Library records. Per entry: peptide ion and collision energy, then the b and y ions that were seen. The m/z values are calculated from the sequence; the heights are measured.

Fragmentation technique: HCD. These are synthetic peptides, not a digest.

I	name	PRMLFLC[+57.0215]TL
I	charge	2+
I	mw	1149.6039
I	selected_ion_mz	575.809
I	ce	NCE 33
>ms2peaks
132.10, 3057 y_1 | 233.15, 4551 y_2
385.20, 991 b_3 | 393.18, 1064 y_3
498.29, 2371 b_4 | 645.35, 7031 b_5
758.44, 10000 b_6 | 918.47, 3010 b_7
1019.52, 977 b_8
//

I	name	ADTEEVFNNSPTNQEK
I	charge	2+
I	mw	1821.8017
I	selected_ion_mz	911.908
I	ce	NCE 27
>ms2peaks
147.11, 650 y_1 | 187.07, 325 b_2
276.16, 999 y_2 | 288.12, 916 b_3
404.21, 797 y_3 | 417.16, 1118 b_4
516.24, 274 y_9²⁺ | 546.20, 3674 b_5
589.78, 124 y_10²⁺ | 619.30, 461 y_5
639.31, 92 y_11²⁺ | 645.27, 3542 b_6
703.83, 105 y_12²⁺ | 716.36, 6191 y_6
768.35, 110 y_13²⁺ | 792.34, 1232 b_7
803.39, 4124 y_7 | 818.88, 131 y_14²⁺
906.38, 478 b_8 | 917.43, 3027 y_8
1020.43, 506 b_9 | 1031.48, 5469 y_9
1107.46, 923 b_10 | 1178.54, 10000 y_10
1277.61, 3113 y_11 | 1305.56, 62 b_12
1406.65, 1437 y_12 | 1419.60, 50 b_13
1535.70, 210 y_13 | 1547.66, 104 b_14
1676.70, 80 b_15
//

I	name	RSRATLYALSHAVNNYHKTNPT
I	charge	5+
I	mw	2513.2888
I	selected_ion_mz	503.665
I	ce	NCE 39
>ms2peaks
120.07, 1339 y_1 | 200.62, 109 b_3²⁺
217.12, 1843 y_2 | 236.14, 49 b_4²⁺
286.67, 65 b_5²⁺ | 343.21, 270 b_6²⁺
349.19, 69 y_6²⁺ | 419.57, 1208 b_11³⁺
424.74, 864 b_7²⁺ | 443.25, 1016 b_12³⁺
460.26, 1921 b_8²⁺ | 476.27, 305 b_13³⁺
514.28, 524 b_14³⁺ | 516.80, 1486 b_9²⁺
552.30, 880 b_15³⁺ | 560.32, 10000 b_10²⁺
606.65, 150 b_16³⁺ | 628.85, 770 b_11²⁺
664.37, 431 b_12²⁺ | 685.41, 110 b_6
697.36, 163 y_6 | 713.90, 127 b_13²⁺
770.92, 156 b_14²⁺ | 827.94, 232 b_15²⁺
848.47, 90 b_7 | 909.47, 138 b_16²⁺
919.51, 136 b_8
//

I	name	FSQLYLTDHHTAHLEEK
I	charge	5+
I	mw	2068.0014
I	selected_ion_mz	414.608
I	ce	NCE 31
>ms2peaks
147.11, 8403 y_1 | 235.11, 1963 b_2
276.16, 5234 y_2 | 328.17, 2966 y_5²⁺
363.17, 10000 b_3 | 367.85, 2749 y_9³⁺
405.20, 2104 y_3 | 406.20, 2385 y_10³⁺
414.22, 3237 y_7²⁺ | 439.88, 4924 y_11³⁺
476.25, 5356 b_4 | 477.57, 3647 y_12³⁺
482.75, 3040 y_8²⁺ | 518.28, 4646 y_4
551.28, 5581 y_9²⁺ | 608.79, 2615 y_10²⁺
639.31, 687 b_5 | 655.34, 2468 y_5
659.31, 3933 y_11²⁺ | 715.85, 921 y_12²⁺
726.38, 1855 y_6 | 827.43, 4216 y_7
964.48, 3530 y_8
//

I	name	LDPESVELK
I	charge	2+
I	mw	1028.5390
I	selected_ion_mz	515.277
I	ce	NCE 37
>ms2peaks
147.11, 9097 y_1 | 229.12, 4202 b_2
260.20, 5103 y_2 | 389.24, 1014 y_3
401.22, 10000 y_7²⁺ | 488.31, 775 y_4
542.25, 3950 b_5 | 575.34, 7822 y_5
704.38, 5635 y_6 | 801.44, 6382 y_7
//

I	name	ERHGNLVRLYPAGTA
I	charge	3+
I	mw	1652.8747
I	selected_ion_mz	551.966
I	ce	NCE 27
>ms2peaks
191.10, 1465 y_2 | 248.12, 381 y_3
354.18, 203 b_6²⁺ | 416.21, 450 y_5
481.77, 358 b_8²⁺ | 538.31, 189 b_9²⁺
619.84, 4106 b_10²⁺ | 668.37, 401 b_11²⁺
703.89, 6226 b_12²⁺ | 732.40, 10000 b_13²⁺
782.92, 3171 b_14²⁺
//

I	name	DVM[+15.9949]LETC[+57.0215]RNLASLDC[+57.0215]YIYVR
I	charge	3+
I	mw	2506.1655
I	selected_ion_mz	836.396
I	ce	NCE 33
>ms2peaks
175.12, 3335 y_1 | 215.10, 3425 b_2
274.19, 1431 y_2 | 362.14, 10000 b_3
437.25, 2844 y_3 | 475.22, 1110 b_4
550.33, 2722 y_4 | 568.25, 1157 b_9²⁺
604.26, 817 b_5 | 660.31, 992 b_11²⁺
713.40, 3418 y_5 | 873.43, 6733 y_6
901.94, 1490 y_14²⁺ | 952.46, 5933 y_15²⁺
988.46, 8188 y_7 | 1016.98, 6108 y_16²⁺
1073.52, 7666 y_17²⁺ | 1101.54, 2373 y_8
1135.49, 1974 b_9 | 1147.04, 1749 y_18²⁺
1188.57, 5942 y_9 | 1259.61, 3555 y_10
//

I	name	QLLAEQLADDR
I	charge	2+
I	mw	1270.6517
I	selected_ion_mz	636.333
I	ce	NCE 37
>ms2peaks
175.12, 5259 y_1 | 242.15, 3281 b_2
290.15, 10000 y_2 | 355.23, 2153 b_3
405.17, 1433 y_3 | 426.27, 117 b_4
476.21, 3052 y_4 | 555.31, 223 b_5
589.29, 3113 y_5 | 717.35, 3923 y_6
846.40, 4773 y_7 | 917.43, 8794 y_8
1030.52, 8452 y_9 | 1143.60, 717 y_10
//

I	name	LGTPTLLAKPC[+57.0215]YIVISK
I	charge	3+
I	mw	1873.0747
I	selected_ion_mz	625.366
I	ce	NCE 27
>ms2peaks
147.11, 895 y_1 | 171.11, 2774 b_2
234.14, 1703 y_2 | 272.16, 2526 b_3
347.23, 642 y_3 | 446.30, 360 y_4
470.26, 210 b_5 | 490.27, 1593 y_8²⁺
554.32, 790 y_9²⁺ | 583.34, 360 b_6
589.83, 1464 y_10²⁺ | 646.38, 3616 y_11²⁺
702.92, 3036 y_12²⁺ | 753.44, 3385 y_13²⁺
801.97, 10000 y_14²⁺ | 852.49, 1205 y_15²⁺
864.49, 226 b_16²⁺ | 881.00, 3329 y_16²⁺
979.53, 2588 y_8 | 1107.62, 411 y_9
1178.66, 385 y_10
//

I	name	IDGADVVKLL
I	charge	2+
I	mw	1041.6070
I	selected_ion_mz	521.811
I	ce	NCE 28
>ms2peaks
132.10, 1647 y_1 | 229.12, 3540 b_2
245.19, 10000 y_2 | 286.14, 2029 b_3
357.18, 440 b_4 | 373.28, 2472 y_3
456.26, 231 b_9²⁺ | 465.27, 95 y_9²⁺
472.20, 402 b_5 | 472.35, 1694 y_4
571.27, 520 b_6 | 571.42, 1052 y_5
670.34, 479 b_7 | 686.44, 2532 y_6
757.48, 474 y_7 | 798.44, 1921 b_8
814.50, 4385 y_8 | 911.52, 1230 b_9
929.53, 5249 y_9
//

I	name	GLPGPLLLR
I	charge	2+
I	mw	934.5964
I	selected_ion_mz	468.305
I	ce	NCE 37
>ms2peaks
171.11, 750 b_2 | 175.12, 2161 y_1
268.17, 509 b_3 | 288.20, 663 y_2
306.22, 4851 y_5²⁺ | 325.19, 340 b_4
383.25, 2264 y_7²⁺ | 401.29, 1782 y_3
514.37, 1969 y_4 | 611.42, 4670 y_5
668.45, 10000 y_6 | 765.50, 4370 y_7
//

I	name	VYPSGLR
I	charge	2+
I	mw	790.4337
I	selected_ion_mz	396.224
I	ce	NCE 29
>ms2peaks
175.12, 905 y_1 | 263.14, 455 b_2
265.16, 4304 y_5²⁺ | 288.20, 57 y_2
345.22, 779 y_3 | 346.69, 50 y_6²⁺
432.26, 3174 y_4 | 529.31, 10000 y_5
692.37, 257 y_6
//

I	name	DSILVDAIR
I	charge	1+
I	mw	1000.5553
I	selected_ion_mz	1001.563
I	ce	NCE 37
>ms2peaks
175.12, 5625 y_1 | 203.07, 803 b_2
288.20, 665 y_2 | 316.15, 6206 b_3
359.24, 10000 y_3 | 429.23, 3003 b_4
474.27, 970 y_4 | 528.30, 661 b_5
573.34, 391 y_5 | 643.33, 400 b_6
686.42, 374 y_6 | 714.37, 215 b_7
799.50, 218 y_7 | 886.54, 4475 y_8
//

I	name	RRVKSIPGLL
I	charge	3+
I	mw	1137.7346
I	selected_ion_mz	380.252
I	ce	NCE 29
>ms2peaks
132.10, 3733 y_1 | 157.11, 17 b_2²⁺
245.19, 349 y_2 | 270.69, 32 b_4²⁺
313.21, 42 b_2 | 314.21, 68 b_5²⁺
370.75, 812 b_6²⁺ | 399.26, 241 y_4
412.28, 51 b_3 | 419.27, 272 b_7²⁺
447.79, 10000 b_8²⁺ | 504.33, 9268 b_9²⁺
540.37, 23 b_4 | 627.40, 22 b_5
740.49, 167 b_6 | 837.54, 20 b_7
894.56, 167 b_8
//